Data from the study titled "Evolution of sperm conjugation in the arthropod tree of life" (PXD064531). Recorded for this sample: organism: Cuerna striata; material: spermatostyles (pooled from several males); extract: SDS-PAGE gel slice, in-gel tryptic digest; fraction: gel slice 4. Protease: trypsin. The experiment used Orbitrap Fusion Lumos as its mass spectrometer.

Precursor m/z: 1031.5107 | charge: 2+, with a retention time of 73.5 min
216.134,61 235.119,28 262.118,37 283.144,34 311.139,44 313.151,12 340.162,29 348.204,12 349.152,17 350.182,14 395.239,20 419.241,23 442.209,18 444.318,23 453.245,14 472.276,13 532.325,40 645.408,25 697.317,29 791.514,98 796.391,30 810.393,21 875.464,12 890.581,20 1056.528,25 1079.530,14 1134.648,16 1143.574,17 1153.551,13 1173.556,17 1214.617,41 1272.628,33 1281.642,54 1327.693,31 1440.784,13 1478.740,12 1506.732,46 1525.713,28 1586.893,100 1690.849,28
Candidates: {"YFLIDEPQPTDRDPVEK": 0.90}
Mods: none | Monoisotopic mass: 2061.0055 Da | Mass error: +0.7 ppm | Matched intensity: 17% | Cleavages seen: 5 of 16 | Source protein: VOC domain-containing protein (g.31381, A0A1B6G0D8) | Measured neutral mass: 2061.007 Da | Residues whose order the peaks leave open: Y1-F2, D5-E6, P7-Q8, P9-D13, P14-K17
Annotated peaks: y4+ at 472.276, y9+ at 1056.528, y11+ at 1281.642, y13+ at 1525.713, b2+ at 311.139, a2+ at 283.144